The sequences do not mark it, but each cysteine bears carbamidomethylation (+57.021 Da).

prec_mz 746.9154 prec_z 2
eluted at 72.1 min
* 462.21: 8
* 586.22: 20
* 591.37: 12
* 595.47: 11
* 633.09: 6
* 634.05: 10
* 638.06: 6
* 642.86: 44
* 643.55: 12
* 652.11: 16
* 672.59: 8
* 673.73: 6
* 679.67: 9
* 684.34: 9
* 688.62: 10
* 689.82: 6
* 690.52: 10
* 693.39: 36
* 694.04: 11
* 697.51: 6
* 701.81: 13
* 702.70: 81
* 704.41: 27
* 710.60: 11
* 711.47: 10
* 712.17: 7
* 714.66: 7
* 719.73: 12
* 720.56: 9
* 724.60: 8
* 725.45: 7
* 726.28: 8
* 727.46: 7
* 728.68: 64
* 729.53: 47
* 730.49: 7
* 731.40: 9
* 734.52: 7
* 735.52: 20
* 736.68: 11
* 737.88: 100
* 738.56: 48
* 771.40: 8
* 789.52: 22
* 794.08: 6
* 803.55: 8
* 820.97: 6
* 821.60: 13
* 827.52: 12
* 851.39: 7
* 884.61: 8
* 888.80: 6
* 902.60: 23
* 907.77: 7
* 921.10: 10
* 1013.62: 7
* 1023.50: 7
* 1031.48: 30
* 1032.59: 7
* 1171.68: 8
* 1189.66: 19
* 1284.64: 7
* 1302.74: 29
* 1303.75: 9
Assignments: y5 at 462.21; y6 at 591.37; b11 2+ at 595.47; y12 2+ at 633.09; b12 2+ at 652.11; b6 at 690.52; b13 2+ at 702.70; y7 at 704.41; precursor-H2O 2+ at 737.88; b7-H2O at 771.40; b7 at 789.52; y8 at 803.55; b8-H2O at 884.61; b8 at 902.60; b9-H2O at 1013.62; y10 at 1023.50; b9 at 1031.48; b9 13C at 1032.59; b11-H2O at 1171.68; b11 at 1189.66; b12 at 1302.74; b12 13C at 1303.75
Candidates:
1) EVLKGYVLEGTLTA, 0.99
Mods: none
Mass error: -1.5 ppm
Matched intensity: 44%
Backbone bonds with an ion: 9 of 13
Source protein: Outer surface protein A (ospA, P0CL66)
Residues: 160-173
Species: Borreliella burgdorferi
Neutral mass: 1491.816 Da
Peptide ends: one end was not made by the enzyme
Stretches of unproven order: E1-V2, L3-K4, G5-Y6, G10-T11

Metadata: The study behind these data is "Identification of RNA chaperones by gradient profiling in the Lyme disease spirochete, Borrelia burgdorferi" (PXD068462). Sample from Borreliella burgdorferi. Sample details: run type: fraction series; strain: B31-5A4; material: cell lysate; medium: BSK-II medium; extract: glycerol gradient 10-40% fraction; fraction: fraction 1. Digestion protease: trypsin. Instrument: LTQ Orbitrap Velos; fragmentation: CID. Fragment m/z values are accurate only to about 0.5.